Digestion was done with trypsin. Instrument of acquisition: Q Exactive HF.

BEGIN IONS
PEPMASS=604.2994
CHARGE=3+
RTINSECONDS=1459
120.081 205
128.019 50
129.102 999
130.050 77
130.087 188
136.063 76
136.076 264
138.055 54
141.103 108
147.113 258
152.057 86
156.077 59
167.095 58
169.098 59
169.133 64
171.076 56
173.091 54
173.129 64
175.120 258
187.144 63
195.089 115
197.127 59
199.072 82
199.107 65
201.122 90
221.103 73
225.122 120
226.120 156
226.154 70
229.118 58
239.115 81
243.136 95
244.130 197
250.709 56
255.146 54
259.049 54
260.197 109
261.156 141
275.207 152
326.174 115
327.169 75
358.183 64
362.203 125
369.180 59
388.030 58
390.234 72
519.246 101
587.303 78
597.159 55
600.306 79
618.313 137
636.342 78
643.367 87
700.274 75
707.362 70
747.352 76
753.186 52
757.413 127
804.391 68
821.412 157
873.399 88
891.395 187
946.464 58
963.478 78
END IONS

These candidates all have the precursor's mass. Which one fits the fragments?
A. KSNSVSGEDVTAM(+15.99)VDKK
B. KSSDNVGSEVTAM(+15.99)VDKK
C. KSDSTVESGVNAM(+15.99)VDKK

KSDSTVESGVNAM(+15.99)VDKK, candidate C. b and y ions that find a matching peak: 5 for A, 5 for B and 10 for C.

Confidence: near certain, 99%
Fragment matches: 129.102 -> y1-H2O, 130.087 -> y1-NH3, 147.113 -> y1, 199.107 -> b2-NH3, 226.120 -> internal-SGV-H2O, 244.130 -> internal-SGV, 275.207 -> y2, 390.234 -> y3, 519.246 -> b5, 600.306 -> b6-H2O, 618.313 -> b6, 636.342 -> y5, 707.362 -> y6, 747.352 -> b7, 804.391 -> y7-NH3, 821.412 -> y7, 873.399 -> b9-H2O, 891.395 -> b9